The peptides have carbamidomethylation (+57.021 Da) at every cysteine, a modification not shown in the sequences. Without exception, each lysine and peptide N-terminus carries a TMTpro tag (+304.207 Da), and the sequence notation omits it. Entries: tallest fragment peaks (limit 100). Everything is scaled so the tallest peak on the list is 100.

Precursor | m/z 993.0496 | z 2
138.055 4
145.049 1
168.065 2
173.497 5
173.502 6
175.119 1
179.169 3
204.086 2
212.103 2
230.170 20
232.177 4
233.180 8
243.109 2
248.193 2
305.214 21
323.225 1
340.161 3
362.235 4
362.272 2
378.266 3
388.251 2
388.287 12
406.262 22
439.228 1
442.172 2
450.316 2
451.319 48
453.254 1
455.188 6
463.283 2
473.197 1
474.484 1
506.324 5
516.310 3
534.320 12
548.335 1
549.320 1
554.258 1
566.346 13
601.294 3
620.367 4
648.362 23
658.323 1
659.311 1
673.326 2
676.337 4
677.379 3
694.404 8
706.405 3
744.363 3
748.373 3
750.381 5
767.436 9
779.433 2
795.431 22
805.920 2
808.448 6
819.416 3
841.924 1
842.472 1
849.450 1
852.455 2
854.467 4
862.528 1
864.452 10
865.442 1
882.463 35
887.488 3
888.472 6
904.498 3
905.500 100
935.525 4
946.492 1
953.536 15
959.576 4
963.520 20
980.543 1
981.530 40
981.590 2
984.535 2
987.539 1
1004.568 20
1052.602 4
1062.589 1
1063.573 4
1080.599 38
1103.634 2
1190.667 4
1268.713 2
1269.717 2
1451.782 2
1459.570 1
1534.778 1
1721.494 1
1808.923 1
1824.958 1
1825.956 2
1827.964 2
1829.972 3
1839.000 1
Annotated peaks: 451.319 -> y1; 566.346 -> y2; 694.404 -> y3; 808.448 -> y4; 905.500 -> y5; 1004.568 -> y6; 1103.634 -> y7; 1190.667 -> y8; 1451.782 -> y10; 406.262 -> b1; 534.320 -> b2; 648.362 -> b3; 795.431 -> b4; 882.463 -> b5; 981.530 -> b6; 1080.599 -> b7; 1534.778 -> b11; 548.335 -> y2-H2O; 549.320 -> y2-NH3; 677.379 -> y3-NH3; 887.488 -> y5-H2O; 888.472 -> y5-NH3; 987.539 -> y6-NH3; 516.310 -> b2-H2O; 864.452 -> b5-H2O; 865.442 -> b5-NH3; 963.520 -> b6-H2O; 1062.589 -> b7-H2O; 1063.573 -> b7-NH3; 378.266 -> a1; 506.324 -> a2; 620.367 -> a3; 767.436 -> a4; 854.467 -> a5; 953.536 -> a6; 1052.602 -> a7; 984.535 -> precursor-NH3²⁺; 212.103 -> PN internal; 243.109 -> QN internal; 340.161 -> PNQ internal; 439.228 -> VPNQ internal; 455.188 -> PNQD internal; 305.214 -> tag ion
Best candidate: TQNFSVVPNQDK
Probability: 99%
Competing matches: n/a
Theoretical neutral mass: 1984.0875 Da; Protein: non-specific serine/threonine protein kinase (Ttbk2, A0A8I6AER0); Position in protein: 896-907; Organism: Rattus norvegicus; Observed mass: 1984.085 Da; Order taken from the database: none

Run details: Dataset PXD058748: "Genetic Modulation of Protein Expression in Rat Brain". Source organism: Rattus norvegicus. Digestion: trypsin. Run on Orbitrap Fusion, fragmented with HCD.